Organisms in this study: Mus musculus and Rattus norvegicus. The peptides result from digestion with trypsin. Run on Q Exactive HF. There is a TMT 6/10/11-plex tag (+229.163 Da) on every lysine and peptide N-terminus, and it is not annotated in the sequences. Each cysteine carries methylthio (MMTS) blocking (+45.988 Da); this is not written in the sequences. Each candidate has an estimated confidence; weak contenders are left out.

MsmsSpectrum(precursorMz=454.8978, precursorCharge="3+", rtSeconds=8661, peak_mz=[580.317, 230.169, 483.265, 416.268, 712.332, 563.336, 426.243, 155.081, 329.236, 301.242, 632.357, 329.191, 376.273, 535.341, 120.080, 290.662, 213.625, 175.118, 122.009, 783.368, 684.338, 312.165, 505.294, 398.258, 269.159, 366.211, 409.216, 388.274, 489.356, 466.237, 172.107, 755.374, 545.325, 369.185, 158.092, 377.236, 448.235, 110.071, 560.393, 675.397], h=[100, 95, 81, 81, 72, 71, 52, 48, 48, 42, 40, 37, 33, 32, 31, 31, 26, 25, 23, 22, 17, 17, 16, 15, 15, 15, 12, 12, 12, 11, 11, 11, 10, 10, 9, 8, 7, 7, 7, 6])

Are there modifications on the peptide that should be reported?
None to report.

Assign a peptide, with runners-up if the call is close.
VSFCAPGPPGR [firm]

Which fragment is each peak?
580.317: y6, 230.169: whole tag, 483.265: y5, 416.268: b2, 712.332: b4, 563.336: b3, 426.243: y4, 155.081: int. PG, 329.236: b1, 301.242: a1, 329.191: y3, 535.341: a3, 120.080: imm(F), 290.662: y6++, 213.625: y4++, 175.118: y1, 783.368: b5, 684.338: a4, 312.165: y3-NH3, 398.258: b2-H2O, 409.216: y4-NH3, 388.274: a2, 466.237: y5-NH3, 755.374: a5, 545.325: b3-H2O, 158.092: y1-NH3